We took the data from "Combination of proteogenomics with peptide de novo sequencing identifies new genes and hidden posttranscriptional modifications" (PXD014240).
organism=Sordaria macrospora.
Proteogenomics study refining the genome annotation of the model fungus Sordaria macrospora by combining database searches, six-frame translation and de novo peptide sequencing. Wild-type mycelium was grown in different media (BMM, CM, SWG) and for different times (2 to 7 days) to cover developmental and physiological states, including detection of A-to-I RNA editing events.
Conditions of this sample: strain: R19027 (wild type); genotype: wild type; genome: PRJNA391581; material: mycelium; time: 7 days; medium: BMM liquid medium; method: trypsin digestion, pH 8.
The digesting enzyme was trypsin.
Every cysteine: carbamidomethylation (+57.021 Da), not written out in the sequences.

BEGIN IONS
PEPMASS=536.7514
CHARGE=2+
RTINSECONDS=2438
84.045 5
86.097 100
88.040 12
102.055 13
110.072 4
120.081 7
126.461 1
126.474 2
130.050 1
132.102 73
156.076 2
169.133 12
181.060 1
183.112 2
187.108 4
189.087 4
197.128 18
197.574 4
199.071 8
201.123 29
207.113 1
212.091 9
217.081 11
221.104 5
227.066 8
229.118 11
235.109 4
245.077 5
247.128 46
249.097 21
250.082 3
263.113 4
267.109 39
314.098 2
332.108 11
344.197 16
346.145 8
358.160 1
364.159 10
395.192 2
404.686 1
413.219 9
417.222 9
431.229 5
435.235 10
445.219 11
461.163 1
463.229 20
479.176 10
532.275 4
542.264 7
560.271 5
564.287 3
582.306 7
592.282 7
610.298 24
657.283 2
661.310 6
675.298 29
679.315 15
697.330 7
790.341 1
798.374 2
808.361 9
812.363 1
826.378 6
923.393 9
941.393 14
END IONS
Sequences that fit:
- EHPVFSEDI	99%
Monoisotopic mass: 1071.4873 Da
Bond coverage: 7 of 8
Source protein: Metallo-beta-lactamase domain-containing protein (SMACR_05009, A0A8S9A6B3)
Residues: 340-348
Species: Sordaria macrospora
Order not shown by the fragments: E1-H2
Fragment matches: imm L/I (86.097), y1 (132.102), y2 (247.128), b2 (267.109), int PVFSED (675.298), b5 (610.298), b2-H2O (249.097), b4 (463.229), int PV (197.128), int PVF (344.197), b6-H2O (679.315), b8 (941.393), a1 (102.055), int PV-CO (169.133), imm D (88.040), b4-H2O (445.219), int SED (332.108), y2-H2O (229.118), int SE (217.081), b3 (364.159), int FSED (479.176), a4 (435.235), b8-H2O (923.393), b7-H2O (808.361), int SE-H2O (199.071), int ED-H2O (227.066), b6 (697.330), b5-H2O (592.282), a5 (582.306), imm F (120.081), b7 (826.378), int ED (245.077), int PVFSE (560.271), int PVFS (431.229), imm E-H2O (84.045), int FS (235.109), int SE-CO (189.087), imm H (110.072), int SED-H2O (314.098), a7 (798.374), y3-H2O (358.160), b7-H2O^2 (404.686), int FS-CO (207.113)